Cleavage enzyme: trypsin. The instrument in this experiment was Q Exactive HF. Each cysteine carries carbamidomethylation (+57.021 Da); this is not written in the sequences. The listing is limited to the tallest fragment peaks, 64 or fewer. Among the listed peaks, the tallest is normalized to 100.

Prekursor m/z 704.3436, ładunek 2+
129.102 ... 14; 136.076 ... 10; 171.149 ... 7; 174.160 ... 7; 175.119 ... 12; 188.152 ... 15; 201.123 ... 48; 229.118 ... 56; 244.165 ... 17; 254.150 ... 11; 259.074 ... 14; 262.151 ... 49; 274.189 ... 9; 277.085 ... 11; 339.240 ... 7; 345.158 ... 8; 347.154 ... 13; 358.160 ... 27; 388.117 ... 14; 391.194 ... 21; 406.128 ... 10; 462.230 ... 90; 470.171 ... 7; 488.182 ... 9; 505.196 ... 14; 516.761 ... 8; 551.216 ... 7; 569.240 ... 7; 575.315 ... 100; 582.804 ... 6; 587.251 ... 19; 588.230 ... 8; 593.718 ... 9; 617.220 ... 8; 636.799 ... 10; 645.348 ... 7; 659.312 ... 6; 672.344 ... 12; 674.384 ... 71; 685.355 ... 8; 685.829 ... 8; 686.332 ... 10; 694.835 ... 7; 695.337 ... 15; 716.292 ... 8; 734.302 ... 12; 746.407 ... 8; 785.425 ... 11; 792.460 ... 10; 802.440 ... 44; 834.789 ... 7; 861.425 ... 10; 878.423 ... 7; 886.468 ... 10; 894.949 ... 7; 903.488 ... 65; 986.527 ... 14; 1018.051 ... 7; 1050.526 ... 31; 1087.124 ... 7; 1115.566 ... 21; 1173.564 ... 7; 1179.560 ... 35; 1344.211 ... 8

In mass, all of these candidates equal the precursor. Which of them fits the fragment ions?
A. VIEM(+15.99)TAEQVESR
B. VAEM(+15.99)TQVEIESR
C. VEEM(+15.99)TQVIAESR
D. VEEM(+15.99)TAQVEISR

VEEM(+15.99)TQVIAESR, listed as C. Matched b and y ions per candidate: 3 for A, 3 for B, 14 for C and 9 for D.

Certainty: 0.99
Interpreted peaks:
  175.119 y1
  201.123 a2
  229.118 b2
  259.074 EM(+15.99)-H2O internal
  262.151 y2
  277.085 EM(+15.99) internal
  358.160 b3
  388.117 EEM(+15.99)-H2O internal
  391.194 y3
  406.128 EEM(+15.99) internal
  462.230 y4
  505.196 b4
  516.761 y9-H2O++
  575.315 y5
  588.230 b5-H2O
  672.344 p-CH4SO++
  674.384 y6
  695.337 p-H2O++
  716.292 b6-H2O
  734.302 b6
  802.440 y7
  886.468 y8-NH3
  903.488 y8
  986.527 y9-CH4SO
  1050.526 y9
  1115.566 y10-CH4SO
  1179.560 y10